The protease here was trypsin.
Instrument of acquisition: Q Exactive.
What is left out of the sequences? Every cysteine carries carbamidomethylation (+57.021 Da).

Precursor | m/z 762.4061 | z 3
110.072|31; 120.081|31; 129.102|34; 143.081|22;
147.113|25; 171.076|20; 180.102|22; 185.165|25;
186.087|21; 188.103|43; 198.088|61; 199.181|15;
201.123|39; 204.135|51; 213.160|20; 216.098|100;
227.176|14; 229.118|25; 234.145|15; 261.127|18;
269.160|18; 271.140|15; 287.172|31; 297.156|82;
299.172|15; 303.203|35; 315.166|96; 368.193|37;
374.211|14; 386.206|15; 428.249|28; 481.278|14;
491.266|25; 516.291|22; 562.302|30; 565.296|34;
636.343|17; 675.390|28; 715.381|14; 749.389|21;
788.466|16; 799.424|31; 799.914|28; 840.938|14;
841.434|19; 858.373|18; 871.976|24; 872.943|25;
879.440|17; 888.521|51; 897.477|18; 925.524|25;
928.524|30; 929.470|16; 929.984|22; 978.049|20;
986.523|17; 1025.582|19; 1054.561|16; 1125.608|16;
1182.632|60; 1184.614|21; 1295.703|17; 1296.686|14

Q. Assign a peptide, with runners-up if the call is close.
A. NTVIIM(ox)TSNLGAEHLLAGMVGK (high)

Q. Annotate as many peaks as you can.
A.
ion	m/z
y1	147.113
y2	204.135
y3	303.203
y5	491.266
y6	562.302
y7	675.390
y8	788.466
y9	925.524
y10	1054.561
y11	1125.608
y12	1182.632
y13	1295.703
y16^2+	799.424
y17^2+	872.943
y18^2+	929.470
b2	216.098
b3	315.166
b4	428.249
y1-H2O	129.102
y17-CH4SO^2+	840.938
y18-CH4SO^2+	897.477
b2-H2O	198.088
b3-H2O	297.156
b13-CH4SO	1296.686
a2	188.103
a3	287.172
internal VI-CO	185.165
internal II-CO	199.181
internal TV	201.123
internal VI	213.160
internal II	227.176
internal IM(ox)	261.127
internal IIM(ox)	374.211
Imm-H	110.072
y17-CH4SO^2+ M+1	841.434

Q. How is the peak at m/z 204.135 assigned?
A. mz=204.135; ion=y2; description=the last 2 residues (GK), charge 1+